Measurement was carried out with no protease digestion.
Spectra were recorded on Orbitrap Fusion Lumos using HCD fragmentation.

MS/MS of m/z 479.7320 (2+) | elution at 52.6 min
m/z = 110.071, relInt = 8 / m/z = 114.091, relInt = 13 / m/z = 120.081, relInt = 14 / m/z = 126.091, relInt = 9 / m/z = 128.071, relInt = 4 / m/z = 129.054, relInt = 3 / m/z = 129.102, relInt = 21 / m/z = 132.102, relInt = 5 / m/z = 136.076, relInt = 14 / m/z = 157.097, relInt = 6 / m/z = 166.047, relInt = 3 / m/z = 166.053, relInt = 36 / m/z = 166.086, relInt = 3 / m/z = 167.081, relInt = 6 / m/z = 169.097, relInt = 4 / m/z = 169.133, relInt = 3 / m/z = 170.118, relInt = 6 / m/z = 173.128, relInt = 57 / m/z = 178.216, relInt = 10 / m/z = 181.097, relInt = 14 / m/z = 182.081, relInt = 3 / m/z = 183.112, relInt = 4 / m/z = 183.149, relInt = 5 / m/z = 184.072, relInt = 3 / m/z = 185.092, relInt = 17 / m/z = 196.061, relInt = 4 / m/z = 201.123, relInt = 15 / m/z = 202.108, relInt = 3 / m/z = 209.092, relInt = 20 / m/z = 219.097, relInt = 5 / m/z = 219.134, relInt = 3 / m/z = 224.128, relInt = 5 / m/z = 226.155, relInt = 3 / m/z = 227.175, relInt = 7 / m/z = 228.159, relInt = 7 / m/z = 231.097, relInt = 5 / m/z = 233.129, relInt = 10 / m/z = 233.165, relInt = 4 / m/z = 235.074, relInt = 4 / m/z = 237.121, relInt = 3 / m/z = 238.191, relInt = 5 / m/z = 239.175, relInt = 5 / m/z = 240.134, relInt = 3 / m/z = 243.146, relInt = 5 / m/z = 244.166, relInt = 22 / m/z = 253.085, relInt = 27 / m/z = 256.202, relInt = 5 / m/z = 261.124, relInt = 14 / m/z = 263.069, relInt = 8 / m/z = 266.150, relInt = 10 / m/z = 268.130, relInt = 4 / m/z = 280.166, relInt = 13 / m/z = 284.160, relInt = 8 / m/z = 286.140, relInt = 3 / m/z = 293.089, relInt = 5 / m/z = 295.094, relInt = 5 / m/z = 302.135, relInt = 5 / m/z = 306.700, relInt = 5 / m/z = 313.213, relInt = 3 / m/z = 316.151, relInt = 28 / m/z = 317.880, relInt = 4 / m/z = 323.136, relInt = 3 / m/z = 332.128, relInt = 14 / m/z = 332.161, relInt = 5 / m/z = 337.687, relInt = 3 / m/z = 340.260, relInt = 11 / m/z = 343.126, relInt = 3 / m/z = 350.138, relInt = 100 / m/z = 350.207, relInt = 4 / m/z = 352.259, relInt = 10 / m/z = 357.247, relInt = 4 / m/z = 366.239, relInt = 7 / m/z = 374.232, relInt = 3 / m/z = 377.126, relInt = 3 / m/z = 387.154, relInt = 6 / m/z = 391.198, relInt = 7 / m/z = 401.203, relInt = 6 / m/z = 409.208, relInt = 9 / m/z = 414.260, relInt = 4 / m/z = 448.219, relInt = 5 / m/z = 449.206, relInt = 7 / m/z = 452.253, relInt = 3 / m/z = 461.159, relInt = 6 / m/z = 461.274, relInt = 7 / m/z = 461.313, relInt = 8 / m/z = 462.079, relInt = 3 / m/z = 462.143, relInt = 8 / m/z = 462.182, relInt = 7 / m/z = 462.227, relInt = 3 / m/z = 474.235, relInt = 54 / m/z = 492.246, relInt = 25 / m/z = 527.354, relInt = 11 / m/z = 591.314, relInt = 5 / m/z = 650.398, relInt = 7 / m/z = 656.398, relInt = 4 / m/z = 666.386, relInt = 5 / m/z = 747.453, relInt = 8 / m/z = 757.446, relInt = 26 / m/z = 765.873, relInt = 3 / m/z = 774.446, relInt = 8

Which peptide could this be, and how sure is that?
* [Gln->pyro-Glu]-QPVTTVPSM[Oxidation] (confidence 0.99)

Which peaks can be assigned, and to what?
350.138	y3+
166.053	y1+
253.085	y2+
492.246	b5-H2O+
209.092	b2+
181.097	a2+
332.128	y3-H2O+
280.166	a3+
266.150	int VPS-H2O
409.208	b4+
284.160	int VPS
391.198	b4-H2O+
449.206	y4+
591.314	b6-H2O+
235.074	y2-H2O+
286.140	y3-CH4SO+

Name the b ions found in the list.
b2 and b4.